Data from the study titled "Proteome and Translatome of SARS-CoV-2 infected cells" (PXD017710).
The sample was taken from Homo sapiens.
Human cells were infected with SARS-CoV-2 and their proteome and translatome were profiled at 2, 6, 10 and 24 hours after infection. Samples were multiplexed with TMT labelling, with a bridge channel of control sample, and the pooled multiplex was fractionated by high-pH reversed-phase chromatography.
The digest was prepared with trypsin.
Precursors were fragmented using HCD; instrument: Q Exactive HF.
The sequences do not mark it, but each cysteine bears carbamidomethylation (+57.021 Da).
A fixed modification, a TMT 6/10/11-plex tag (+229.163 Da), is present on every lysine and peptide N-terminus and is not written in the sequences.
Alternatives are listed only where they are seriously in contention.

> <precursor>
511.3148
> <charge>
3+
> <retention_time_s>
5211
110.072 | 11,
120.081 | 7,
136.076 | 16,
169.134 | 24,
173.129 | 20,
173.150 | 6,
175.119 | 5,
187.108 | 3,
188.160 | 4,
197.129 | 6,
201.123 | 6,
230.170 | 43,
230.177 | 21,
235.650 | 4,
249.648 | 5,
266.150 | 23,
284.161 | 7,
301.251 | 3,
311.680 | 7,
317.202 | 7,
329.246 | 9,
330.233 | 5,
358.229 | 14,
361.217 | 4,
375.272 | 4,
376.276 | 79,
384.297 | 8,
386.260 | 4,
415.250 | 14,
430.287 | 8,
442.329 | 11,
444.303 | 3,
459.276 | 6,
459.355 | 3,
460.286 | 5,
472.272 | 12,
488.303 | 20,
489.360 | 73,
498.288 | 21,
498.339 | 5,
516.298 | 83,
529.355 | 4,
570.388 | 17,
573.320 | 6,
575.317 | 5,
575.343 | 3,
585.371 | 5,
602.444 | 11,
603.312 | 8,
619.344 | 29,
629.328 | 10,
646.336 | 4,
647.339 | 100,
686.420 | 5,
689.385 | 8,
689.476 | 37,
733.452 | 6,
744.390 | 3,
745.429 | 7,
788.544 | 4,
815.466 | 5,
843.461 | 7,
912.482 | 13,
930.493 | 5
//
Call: QGTMPVSLLK
Confidence: confident, 99%
Mods: only the fixed ones; Chemical formula: C63[13C]8H124N14[15N]2O18S; Calculated mass: 1530.9209 Da; Error: +1.1 ppm; Intensity explained: 73%; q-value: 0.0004; Organism: Homo sapiens; Measured neutral mass: 1530.923 Da; Order not fixed by the main ion series: none
Peak identities:
169.134	PV-CO internal
173.129	SL-CO internal
187.108	VS internal
197.129	PV internal
201.123	SL internal
230.170	tag ion
266.150	PVS-H2O internal
284.161	PVS internal
330.233	a1
358.229	b1
376.276	y1
386.260	y5-NH3++
415.250	b2
488.303	a3
489.360	y2
498.288	b3-H2O
516.298	b3
602.444	y3
619.344	a4
629.328	b4-H2O
647.339	b4
689.476	y4
744.390	b5
788.544	y5
815.466	a6
843.461	b6
912.482	b7-H2O
930.493	b7